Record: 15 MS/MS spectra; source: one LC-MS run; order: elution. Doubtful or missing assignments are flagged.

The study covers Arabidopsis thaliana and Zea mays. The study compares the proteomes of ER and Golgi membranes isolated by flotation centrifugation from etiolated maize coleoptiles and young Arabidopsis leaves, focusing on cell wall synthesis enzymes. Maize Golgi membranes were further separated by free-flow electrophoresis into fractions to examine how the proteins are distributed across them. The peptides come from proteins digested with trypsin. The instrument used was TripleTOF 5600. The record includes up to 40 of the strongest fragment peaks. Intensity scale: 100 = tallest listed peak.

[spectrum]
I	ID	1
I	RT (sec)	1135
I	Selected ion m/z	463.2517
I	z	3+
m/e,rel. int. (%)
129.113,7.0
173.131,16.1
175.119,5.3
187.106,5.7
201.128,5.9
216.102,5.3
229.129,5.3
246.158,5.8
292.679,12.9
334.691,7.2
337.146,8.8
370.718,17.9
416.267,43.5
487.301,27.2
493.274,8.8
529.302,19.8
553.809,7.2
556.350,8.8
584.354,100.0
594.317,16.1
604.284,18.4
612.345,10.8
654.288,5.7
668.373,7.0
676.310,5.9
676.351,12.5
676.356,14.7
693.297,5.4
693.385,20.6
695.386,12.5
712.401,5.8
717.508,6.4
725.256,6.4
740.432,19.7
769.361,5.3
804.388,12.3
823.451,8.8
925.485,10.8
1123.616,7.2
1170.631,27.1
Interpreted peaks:
m/z 584.354: y6
m/z 416.267: y4
m/z 487.301: y5
m/z 1170.631: y11-NH3
m/z 529.302: b5
m/z 173.131: a2
m/z 594.317: y11++
m/z 292.679: y6++
m/z 676.351: b6
m/z 695.386: y7-NH3
m/z 804.388: b7
m/z 612.345: b6-CH4SO
m/z 1123.616: y11-CH4SO
m/z 129.113: imm. R
m/z 201.128: b2
m/z 246.158: y2
m/z 712.401: y7
m/z 175.119: y1
m/z 229.129: y2-NH3
Match: SLKEAM(ox)QPAGIAR (99%)
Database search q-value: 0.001
Precursor neutral mass: 1386.733 Da

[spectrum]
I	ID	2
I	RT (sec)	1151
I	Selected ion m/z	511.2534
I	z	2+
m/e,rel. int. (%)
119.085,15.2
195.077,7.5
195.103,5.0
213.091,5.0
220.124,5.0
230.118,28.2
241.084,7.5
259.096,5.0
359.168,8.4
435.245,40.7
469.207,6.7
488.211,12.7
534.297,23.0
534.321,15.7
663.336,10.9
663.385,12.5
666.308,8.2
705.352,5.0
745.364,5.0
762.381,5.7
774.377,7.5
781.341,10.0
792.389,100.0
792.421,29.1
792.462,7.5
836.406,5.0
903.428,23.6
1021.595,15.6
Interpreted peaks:
m/z 792.389: y6
m/z 435.245: y3
m/z 230.118: b2
m/z 903.428: y7-NH3
m/z 534.297: y4
m/z 488.211: b4
m/z 663.336: y5
m/z 359.168: b3
m/z 666.308: b6-H2O
m/z 774.377: y6-H2O
m/z 241.084: int. EE-H2O
m/z 213.091: b2-NH3
m/z 259.096: int. EE
Match: TQEEVPYR (99%)
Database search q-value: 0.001
Precursor neutral mass: 1020.492 Da

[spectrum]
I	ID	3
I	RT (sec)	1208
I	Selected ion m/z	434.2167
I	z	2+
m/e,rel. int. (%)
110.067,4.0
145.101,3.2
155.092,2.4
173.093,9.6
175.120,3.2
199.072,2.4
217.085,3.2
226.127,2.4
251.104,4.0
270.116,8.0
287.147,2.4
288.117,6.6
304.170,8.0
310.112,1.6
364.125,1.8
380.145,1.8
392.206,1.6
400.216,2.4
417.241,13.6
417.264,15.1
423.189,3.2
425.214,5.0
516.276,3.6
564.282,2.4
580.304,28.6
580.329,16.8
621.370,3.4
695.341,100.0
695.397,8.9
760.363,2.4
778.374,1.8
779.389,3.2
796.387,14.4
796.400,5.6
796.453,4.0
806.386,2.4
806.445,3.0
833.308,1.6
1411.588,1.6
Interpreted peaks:
m/z 695.341: y5
m/z 580.304: y4
m/z 796.387: y6
m/z 417.241: y3
m/z 173.093: b2
m/z 270.116: b3-H2O
m/z 304.170: y2
m/z 288.117: b3
m/z 425.214: prec-H2O++
m/z 175.120: y1
m/z 779.389: y6-NH3
m/z 145.101: a2
m/z 217.085: int. TD
m/z 199.072: int. TD-H2O
m/z 287.147: y2-NH3
m/z 400.216: y3-NH3
m/z 564.282: b5
m/z 380.145: int. TDY
m/z 778.374: y6-H2O
Match: ATDYLER (99%)
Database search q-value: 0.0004
Precursor neutral mass: 866.419 Da

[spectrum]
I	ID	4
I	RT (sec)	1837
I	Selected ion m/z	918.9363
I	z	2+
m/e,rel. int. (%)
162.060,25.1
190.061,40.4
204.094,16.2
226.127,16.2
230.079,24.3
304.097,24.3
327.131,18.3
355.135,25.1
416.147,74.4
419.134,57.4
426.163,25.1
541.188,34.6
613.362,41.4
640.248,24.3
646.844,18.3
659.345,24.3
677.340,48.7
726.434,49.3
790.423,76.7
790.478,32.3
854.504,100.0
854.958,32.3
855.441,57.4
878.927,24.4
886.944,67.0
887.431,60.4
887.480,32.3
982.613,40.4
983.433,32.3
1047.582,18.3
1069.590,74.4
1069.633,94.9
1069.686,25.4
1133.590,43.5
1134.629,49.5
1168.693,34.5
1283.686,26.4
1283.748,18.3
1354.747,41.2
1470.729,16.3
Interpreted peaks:
m/z 790.423: y6
m/z 886.944: prec-CH4SO++
m/z 887.431: prec-CH4SO++ isotope
m/z 726.434: y6-CH4SO
m/z 677.340: y5
m/z 1133.590: y9
m/z 1354.747: y12-CH4SO
m/z 541.188: b5-CH4SO
m/z 1168.693: y10-CH4SO
m/z 983.433: b9-CH4SO
m/z 162.060: a1
m/z 426.163: b4-CH4SO
m/z 304.097: b2
m/z 640.248: b6-CH4SO
Match: (ac)-M(ox)NDADVSKQIQQM(ox)VR (90%)
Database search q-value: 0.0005
Precursor neutral mass: 1835.858 Da

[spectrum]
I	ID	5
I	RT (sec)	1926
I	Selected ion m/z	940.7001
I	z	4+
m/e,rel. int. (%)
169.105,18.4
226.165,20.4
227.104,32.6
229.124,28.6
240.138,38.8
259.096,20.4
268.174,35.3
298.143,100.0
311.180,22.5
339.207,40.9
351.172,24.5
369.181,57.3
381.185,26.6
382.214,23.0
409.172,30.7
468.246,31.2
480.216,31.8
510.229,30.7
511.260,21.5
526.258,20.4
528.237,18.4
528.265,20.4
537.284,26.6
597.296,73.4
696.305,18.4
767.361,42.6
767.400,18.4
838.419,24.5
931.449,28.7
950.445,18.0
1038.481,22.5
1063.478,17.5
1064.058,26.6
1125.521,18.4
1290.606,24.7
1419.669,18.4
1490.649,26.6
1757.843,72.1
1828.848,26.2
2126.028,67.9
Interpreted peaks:
m/z 298.143: int. EPA
m/z 597.296: b6
m/z 1757.843: y16
m/z 2126.028: y20
m/z 369.181: int. EPAA
m/z 339.207: int. AAPV
m/z 240.138: int. PAA
m/z 468.246: int. PVAAE
m/z 931.449: y8
m/z 229.124: b2
m/z 1490.649: y13
m/z 1828.848: y17
m/z 1290.606: y11
m/z 382.214: int. PAAAA
m/z 526.258: b5
m/z 528.237: int. PAETE
m/z 1419.669: y12
m/z 950.445: y18++
m/z 1063.478: y20++
Match: VEEPAAPAETEPAAAAEPEAAPVAAEEETPKEEETAK (90%)
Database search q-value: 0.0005
Precursor neutral mass: 3758.771 Da

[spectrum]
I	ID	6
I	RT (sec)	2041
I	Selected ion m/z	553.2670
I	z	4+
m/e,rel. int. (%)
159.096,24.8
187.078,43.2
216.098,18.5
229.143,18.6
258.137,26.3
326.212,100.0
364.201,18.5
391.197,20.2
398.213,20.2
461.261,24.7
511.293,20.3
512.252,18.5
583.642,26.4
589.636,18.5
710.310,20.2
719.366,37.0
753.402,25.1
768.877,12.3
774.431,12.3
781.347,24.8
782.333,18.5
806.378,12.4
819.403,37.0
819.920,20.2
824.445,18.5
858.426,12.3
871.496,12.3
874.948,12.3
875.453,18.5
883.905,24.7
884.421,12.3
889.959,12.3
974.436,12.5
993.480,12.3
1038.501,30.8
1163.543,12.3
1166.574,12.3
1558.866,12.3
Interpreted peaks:
m/z 187.078: b2
m/z 719.366: y13++
m/z 819.403: y15++
m/z 1038.501: y9
m/z 781.347: y7
m/z 883.905: y16++
m/z 710.310: y6
m/z 589.636: y16+++
m/z 875.453: y16-NH3++
m/z 768.877: y14++
m/z 874.948: y16-H2O++
m/z 884.421: y16++ isotope
m/z 1166.574: y10
Match: DAAWETVEAAKEKAGEGYER (90%)
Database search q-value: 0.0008
Precursor neutral mass: 2209.039 Da

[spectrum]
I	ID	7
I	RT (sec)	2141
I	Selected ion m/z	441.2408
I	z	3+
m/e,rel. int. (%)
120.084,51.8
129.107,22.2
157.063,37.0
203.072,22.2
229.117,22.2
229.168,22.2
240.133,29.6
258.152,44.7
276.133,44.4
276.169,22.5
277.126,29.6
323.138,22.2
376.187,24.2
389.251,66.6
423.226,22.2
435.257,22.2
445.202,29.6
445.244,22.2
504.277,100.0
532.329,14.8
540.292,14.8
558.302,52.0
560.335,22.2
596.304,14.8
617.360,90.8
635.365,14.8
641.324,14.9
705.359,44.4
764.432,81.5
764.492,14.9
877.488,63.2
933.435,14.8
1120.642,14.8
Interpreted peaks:
m/z 504.277: y4
m/z 617.360: y5
m/z 764.432: y6
m/z 389.251: y3
m/z 877.488: y7
m/z 558.302: b5
m/z 120.084: imm. F
m/z 258.152: y2-H2O
m/z 705.359: b6
m/z 445.202: b4
m/z 376.187: int. FLD
m/z 276.169: y2
m/z 129.107: y1-H2O
m/z 203.072: b2
m/z 435.257: prec-H2O+++
m/z 560.335: y9++
m/z 540.292: b5-H2O
m/z 933.435: b8
Match: SDNKLFLDIEK (99%)
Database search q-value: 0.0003
Precursor neutral mass: 1320.701 Da

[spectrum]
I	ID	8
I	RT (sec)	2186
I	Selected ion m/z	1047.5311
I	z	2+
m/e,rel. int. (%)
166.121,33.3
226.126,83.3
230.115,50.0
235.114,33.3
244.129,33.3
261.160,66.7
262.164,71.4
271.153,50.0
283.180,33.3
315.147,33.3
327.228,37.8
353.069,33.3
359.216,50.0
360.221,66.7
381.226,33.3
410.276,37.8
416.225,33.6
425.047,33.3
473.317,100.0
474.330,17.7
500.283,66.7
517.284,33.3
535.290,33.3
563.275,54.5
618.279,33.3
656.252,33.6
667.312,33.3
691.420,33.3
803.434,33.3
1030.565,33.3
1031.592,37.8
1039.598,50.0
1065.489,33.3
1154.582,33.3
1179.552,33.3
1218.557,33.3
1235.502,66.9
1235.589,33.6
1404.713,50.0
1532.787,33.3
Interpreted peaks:
m/z 473.317: y4
m/z 261.160: y2
m/z 360.221: y3
m/z 500.283: int. PAFAL
m/z 563.275: b5
m/z 1235.589: b11
m/z 691.420: y6
m/z 235.114: b2
m/z 244.129: y2-NH3
m/z 535.290: a5
m/z 618.279: b11++
m/z 1030.565: y10
m/z 1218.557: b11-NH3
Match: FSTQVKDEEGNPAFALVNK (90%)
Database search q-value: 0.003
Precursor neutral mass: 2093.048 Da

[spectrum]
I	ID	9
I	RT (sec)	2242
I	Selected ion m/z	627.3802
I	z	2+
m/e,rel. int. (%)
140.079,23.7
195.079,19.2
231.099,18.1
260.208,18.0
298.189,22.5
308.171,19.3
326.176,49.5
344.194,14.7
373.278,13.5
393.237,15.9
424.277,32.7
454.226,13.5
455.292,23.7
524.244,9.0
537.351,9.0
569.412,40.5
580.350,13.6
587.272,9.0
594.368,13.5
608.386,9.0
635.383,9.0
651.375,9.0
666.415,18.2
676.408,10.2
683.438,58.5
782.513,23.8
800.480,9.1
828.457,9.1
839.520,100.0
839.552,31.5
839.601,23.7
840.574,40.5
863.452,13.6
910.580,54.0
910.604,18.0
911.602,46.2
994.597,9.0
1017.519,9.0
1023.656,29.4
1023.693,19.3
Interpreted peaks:
m/z 839.520: y8
m/z 683.438: y6
m/z 910.580: y9
m/z 326.176: b3-H2O
m/z 569.412: y5
m/z 1023.656: y10
m/z 782.513: y7
m/z 666.415: y6-NH3
m/z 231.099: b2
m/z 344.194: b3
m/z 863.452: b9-H2O
m/z 373.278: y3
m/z 454.226: b5-H2O
Match: ETLAGVNPVLIK (50%); ETLAGVNPVIIK (50%)
The sequence fits with Ile and with Leu.
Precursor neutral mass: 1252.746 Da

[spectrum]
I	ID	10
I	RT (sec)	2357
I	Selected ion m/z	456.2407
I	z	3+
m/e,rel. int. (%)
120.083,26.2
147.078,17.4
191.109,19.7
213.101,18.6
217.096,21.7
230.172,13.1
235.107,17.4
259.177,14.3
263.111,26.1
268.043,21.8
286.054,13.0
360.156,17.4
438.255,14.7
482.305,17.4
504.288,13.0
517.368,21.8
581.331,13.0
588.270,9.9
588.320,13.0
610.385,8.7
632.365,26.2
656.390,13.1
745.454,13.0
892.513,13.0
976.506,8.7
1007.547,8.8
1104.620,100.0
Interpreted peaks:
m/z 1104.620: y9
m/z 120.083: imm. F
m/z 632.365: y5
m/z 263.111: b2
m/z 235.107: a2
m/z 360.156: b3
m/z 438.255: y7-NH3++
m/z 259.177: y4++
m/z 504.288: y8++
m/z 745.454: y6
m/z 892.513: y7
m/z 588.270: int. PDFID
m/z 1007.547: y8
Match: FDPDFIDIRTK (99%)
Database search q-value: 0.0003
Precursor neutral mass: 1365.700 Da

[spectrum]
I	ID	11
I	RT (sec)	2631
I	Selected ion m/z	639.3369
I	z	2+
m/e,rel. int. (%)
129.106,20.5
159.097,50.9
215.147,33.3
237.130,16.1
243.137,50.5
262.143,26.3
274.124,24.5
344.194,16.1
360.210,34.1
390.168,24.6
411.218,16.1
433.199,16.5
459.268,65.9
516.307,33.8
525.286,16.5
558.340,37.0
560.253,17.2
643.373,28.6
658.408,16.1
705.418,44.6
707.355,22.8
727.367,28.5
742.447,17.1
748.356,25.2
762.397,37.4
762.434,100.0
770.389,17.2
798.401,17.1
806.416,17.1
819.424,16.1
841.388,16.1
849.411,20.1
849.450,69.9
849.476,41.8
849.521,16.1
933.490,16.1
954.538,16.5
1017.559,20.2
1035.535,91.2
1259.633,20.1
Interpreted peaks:
m/z 762.434: y7
m/z 1035.535: y9
m/z 849.450: y8
m/z 459.268: y4
m/z 243.137: b2
m/z 705.418: y6
m/z 558.340: y5
m/z 360.210: y3
m/z 215.147: a2
m/z 274.124: int. WS
m/z 1017.559: y9-H2O
m/z 411.218: b3-H2O
m/z 819.424: b7
Match: LEWSGFVVNAR (99%)
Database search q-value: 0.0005
Precursor neutral mass: 1276.659 Da

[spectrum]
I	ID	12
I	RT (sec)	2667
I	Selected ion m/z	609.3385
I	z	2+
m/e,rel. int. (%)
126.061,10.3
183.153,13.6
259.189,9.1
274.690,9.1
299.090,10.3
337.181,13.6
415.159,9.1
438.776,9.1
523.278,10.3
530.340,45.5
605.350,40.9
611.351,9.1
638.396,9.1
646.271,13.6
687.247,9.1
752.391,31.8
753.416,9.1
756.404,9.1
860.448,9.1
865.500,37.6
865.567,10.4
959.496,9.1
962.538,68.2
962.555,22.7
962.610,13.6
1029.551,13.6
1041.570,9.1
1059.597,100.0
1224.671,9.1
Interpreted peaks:
m/z 1059.597: y9
m/z 962.538: y8
m/z 605.350: y5
m/z 865.500: y7
m/z 752.391: y6
Match: SAPPLFGPYLR (99%)
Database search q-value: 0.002
Precursor neutral mass: 1216.662 Da

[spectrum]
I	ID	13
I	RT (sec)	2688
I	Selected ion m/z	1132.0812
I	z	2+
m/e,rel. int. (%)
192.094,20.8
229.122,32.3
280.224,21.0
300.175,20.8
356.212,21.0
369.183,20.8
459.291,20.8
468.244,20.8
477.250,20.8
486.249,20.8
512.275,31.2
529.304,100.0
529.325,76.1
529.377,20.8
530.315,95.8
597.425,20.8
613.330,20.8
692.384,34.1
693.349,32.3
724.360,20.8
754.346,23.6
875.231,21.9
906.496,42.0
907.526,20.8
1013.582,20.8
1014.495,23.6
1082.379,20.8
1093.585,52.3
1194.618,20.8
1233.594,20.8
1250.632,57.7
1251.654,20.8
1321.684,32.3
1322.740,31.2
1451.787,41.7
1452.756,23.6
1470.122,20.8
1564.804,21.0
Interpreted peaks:
m/z 529.304: y5
m/z 1250.632: y12
m/z 906.496: y8
m/z 692.384: y6
m/z 229.122: b2
m/z 1321.684: y13
m/z 512.275: y5-NH3
m/z 369.183: b4-H2O
m/z 468.244: b5-H2O
m/z 486.249: b5
m/z 1233.594: y12-NH3
m/z 1251.654: y12 isotope
Match: VEASVVDLEAGTGETLYPGISR (90%)
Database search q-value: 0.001
Precursor neutral mass: 2262.148 Da

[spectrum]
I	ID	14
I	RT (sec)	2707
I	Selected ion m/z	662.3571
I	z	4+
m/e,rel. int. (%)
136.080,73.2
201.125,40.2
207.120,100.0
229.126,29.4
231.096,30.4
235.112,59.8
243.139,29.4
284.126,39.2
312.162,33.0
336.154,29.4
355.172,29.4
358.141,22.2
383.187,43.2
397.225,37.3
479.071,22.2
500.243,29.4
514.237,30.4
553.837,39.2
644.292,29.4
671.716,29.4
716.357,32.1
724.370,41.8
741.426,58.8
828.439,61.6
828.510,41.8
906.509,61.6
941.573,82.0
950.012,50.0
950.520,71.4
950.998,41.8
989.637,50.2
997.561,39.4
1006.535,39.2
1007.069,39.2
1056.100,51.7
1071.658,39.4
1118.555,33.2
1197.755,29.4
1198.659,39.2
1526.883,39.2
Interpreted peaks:
m/z 207.120: a2
m/z 941.573: y8
m/z 136.080: imm. Y
m/z 950.520: y17++ isotope
m/z 906.509: y16++
m/z 828.439: y7
m/z 235.112: b2
m/z 741.426: y6
m/z 1056.100: y19++
m/z 950.012: y17++
m/z 724.370: y6-NH3
m/z 201.125: int. LS
m/z 997.561: y18-H2O++
m/z 1006.535: y18++
m/z 1526.883: y13
m/z 231.096: int. TE
m/z 229.126: int. EV
m/z 243.139: int. EL
m/z 336.154: int. YAT
m/z 1197.755: y10
Match: AYATEVLSDGIVDDKKLSPLNELR (90%)
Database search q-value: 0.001
Precursor neutral mass: 2645.399 Da

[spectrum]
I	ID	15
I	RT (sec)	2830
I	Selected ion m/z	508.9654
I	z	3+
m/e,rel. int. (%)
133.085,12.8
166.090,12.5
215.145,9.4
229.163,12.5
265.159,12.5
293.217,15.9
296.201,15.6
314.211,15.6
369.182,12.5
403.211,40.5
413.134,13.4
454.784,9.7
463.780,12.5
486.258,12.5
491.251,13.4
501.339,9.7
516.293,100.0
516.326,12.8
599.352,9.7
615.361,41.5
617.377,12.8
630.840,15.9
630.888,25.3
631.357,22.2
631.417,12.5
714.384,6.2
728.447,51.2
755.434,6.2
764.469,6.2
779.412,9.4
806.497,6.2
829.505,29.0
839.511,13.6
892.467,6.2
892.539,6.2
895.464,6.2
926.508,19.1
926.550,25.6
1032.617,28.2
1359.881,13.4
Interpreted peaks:
m/z 516.293: y4
m/z 728.447: y6
m/z 615.361: y5
m/z 403.211: y3
m/z 829.505: y7
m/z 926.550: y8
m/z 296.201: int. VTI-H2O
m/z 314.211: int. VTI
m/z 486.258: b5
m/z 463.780: y8++
m/z 599.352: b6
m/z 215.145: int. TI
m/z 892.539: b9-H2O
Match: GDVTILPTLVINNR (95%)
Precursor neutral mass: 1523.874 Da